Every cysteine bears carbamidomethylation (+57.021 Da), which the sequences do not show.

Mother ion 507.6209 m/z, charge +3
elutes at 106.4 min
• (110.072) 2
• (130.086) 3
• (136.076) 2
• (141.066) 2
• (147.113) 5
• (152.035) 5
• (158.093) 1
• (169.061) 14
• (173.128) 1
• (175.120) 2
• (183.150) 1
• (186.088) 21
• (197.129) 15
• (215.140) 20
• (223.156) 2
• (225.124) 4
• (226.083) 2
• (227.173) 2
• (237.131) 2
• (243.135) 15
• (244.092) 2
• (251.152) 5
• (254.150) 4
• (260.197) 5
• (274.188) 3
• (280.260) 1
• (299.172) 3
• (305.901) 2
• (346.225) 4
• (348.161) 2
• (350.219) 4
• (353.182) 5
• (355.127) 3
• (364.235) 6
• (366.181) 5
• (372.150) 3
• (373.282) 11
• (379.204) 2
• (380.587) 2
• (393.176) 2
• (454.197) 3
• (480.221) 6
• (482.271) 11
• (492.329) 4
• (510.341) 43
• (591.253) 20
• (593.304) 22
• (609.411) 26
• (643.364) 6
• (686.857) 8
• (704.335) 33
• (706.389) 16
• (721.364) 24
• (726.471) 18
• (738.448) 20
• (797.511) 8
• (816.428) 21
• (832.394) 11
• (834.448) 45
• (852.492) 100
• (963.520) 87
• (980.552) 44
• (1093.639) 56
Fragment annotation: 110.072 is immonium H; 130.086 is y_1-NH3; 147.113 is y_1; 158.093 is a_2; 169.061 is b_2-NH3; 186.088 is b_2; 215.140 is int IE-CO; 223.156 is int HL-CO; 225.124 is int IE-H2O; 226.083 is int NE-H2O; 243.135 is int IE; 244.092 is int NE; 251.152 is int HL; 260.197 is y_2; 299.172 is b_3; 350.219 is int VHL; 364.235 is int HLI; 372.150 is int QNE; 373.282 is y_3; 480.221 is int NEVH; 482.271 is y_8-NH3 2+; 492.329 is y_4-H2O; 510.341 is y_4; 609.411 is y_5; 738.448 is y_6; 852.492 is y_7; 963.520 is y_8-NH3; 980.552 is y_8; 1093.639 is y_9
Interpretation: GQIEIQNEVHLIK
Confidence in the match: almost certain, 99%
Molecular formula: C67H113N19O21
Precursor error: +3.3 ppm
Intensity explained: 64%
Taxon: Toxoplasma gondii
Neutral mass: 1519.841 Da
Order not fixed by the main ion series: G1-Q2

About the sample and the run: The study's record names Homo sapiens and Toxoplasma gondii RH. Sample details: strain: RH AP2XII-1 mAID / AP2XI-2 mAID; material: infected human foreskin fibroblast cells; genotype: AP2XII-1 and AP2XI-2 conditional double knockdown (auxin-inducible degron); treatment: indole-3-acetic acid (AP2 depletion); time: 48 h; medium: DMEM with 10% fetal bovine serum. Digestion of the proteins employed trypsin. Tandem mass spectra were obtained on Q Exactive HF.